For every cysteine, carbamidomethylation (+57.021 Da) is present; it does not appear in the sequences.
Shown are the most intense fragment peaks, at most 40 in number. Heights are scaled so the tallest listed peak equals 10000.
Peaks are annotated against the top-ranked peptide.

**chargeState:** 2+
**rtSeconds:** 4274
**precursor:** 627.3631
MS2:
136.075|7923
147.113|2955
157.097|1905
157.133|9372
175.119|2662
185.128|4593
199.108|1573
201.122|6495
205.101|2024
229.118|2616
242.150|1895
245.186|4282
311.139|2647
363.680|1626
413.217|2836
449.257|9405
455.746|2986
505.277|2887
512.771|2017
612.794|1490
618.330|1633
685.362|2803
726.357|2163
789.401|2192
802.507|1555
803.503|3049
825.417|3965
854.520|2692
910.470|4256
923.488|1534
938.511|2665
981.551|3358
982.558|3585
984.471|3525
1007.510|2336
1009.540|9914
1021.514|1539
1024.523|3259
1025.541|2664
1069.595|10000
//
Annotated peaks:
mz,ion
245.19,y2 +LL
982.56,y8
1069.60,y9 +S
185.13,b2 +AL
685.36,b6
910.47,b8 +PQ
455.75,b8²⁺
1009.54,b9 +V
505.28,b9²⁺
157.13,a2
981.55,a9
201.12,internal LS
Top hit: ALSQERPQVLL [99%]
PTMs: none | Molecular formula: C55H96N16O17 | Error: -1.8 ppm | Cleavages seen: 5 of 10 | Taxon: Cricetulus griseus | Observed mass: 1252.712 Da

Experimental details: The sample was obtained from Cricetulus griseus. Conditions of this sample: strain: CHO-K1 (monoclonal antibody producing); material: cells; medium: SFM-II; treatment: temperature shift to 31 °C. Peptides were produced with trypsin as the protease. Fragmentation: HCD; instrument: Orbitrap Eclipse.